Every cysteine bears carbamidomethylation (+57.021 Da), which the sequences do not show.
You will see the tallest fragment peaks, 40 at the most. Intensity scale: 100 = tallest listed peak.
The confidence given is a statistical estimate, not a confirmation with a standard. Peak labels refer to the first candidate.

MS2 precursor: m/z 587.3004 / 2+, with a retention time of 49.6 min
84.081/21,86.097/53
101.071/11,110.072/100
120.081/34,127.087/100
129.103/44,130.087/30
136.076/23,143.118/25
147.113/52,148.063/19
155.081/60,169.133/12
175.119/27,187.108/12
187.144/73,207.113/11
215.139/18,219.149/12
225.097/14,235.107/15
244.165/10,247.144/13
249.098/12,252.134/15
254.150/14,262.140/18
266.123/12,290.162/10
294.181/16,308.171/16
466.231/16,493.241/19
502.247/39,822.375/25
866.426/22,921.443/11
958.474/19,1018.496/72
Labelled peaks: {"147.113": "y1", "262.140": "y2", "466.231": "y4", "866.426": "y8", "502.247": "y9²⁺", "308.171": "b3", "129.103": "y1-H2O", "130.087": "y1-NH3", "493.241": "y9-H2O²⁺", "143.118": "a2", "84.081": "Imm-K-NH3", "86.097": "Imm-L/I", "110.072": "Imm-H", "120.081": "Imm-F"}
Call: AVHSALEGFDK (prob. 0.99)
Molecular formula: C52H80N14O17; Intensity explained: 44%; Cleavages seen: 5 of 10; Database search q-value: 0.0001; Protein match: Succinate-semialdehyde dehydrogenase, mitochondrial (alh-7, O02266); Precursor neutral mass: 1172.586 Da

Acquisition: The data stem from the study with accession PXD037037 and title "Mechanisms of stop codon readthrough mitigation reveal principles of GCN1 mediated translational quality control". The study covers Caenorhabditis elegans and Homo sapiens. Enzyme: trypsin. The peptide ions were fragmented by HCD; the mass spectrometer was Q Exactive HF.